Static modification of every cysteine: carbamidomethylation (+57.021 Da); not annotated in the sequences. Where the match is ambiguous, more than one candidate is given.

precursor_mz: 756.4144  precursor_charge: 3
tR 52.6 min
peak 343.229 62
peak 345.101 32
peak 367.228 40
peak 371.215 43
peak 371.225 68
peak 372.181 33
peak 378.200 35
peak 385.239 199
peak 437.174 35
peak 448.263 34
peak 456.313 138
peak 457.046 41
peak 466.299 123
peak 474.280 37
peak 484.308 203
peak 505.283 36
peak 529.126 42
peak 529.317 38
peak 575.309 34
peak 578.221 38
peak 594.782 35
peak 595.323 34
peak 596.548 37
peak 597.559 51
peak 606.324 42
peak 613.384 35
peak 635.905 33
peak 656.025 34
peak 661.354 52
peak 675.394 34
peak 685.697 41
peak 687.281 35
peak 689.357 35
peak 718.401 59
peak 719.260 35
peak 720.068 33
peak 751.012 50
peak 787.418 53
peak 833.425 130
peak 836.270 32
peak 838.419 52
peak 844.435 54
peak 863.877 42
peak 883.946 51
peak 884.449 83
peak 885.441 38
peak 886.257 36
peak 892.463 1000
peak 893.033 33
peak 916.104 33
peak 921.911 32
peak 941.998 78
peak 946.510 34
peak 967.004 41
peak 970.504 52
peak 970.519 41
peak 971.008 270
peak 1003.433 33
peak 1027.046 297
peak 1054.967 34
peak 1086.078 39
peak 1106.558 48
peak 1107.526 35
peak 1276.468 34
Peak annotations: 892.463 = y16^2+, 1027.046 = y19^2+, 484.308 = b5, 385.239 = b4, 456.313 = a5, 833.425 = y8, 466.299 = b5-H2O, 884.449 = y16-NH3^2+ isotope, 941.998 = y17^2+, 718.401 = y7, 661.354 = b12^2+, 970.504 = y18^2+, 883.946 = y16-NH3^2+, 367.228 = b4-H2O, 946.510 = y9
Assignment: TLLGVPNKPLQCLDITATGQK
Assignment confidence: good, 90%
Chemical formula: C99H171N27O31S; Error: -6.2 ppm; Share of listed intensity explained: 54%; Bond coverage: 7 of 20; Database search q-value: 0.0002; Precursor neutral mass: 2266.221 Da; Specificity: one end was not made by the enzyme; Order taken from the database: T1-L2, P6-C12, I15-K21

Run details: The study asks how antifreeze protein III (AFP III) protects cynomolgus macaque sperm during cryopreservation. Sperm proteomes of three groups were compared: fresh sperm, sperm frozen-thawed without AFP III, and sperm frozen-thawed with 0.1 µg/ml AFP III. Experimental condition: organism: Macaca fascicularis; material: sperm. The peptides come from proteins digested with trypsin. Instrument | timsTOF Pro.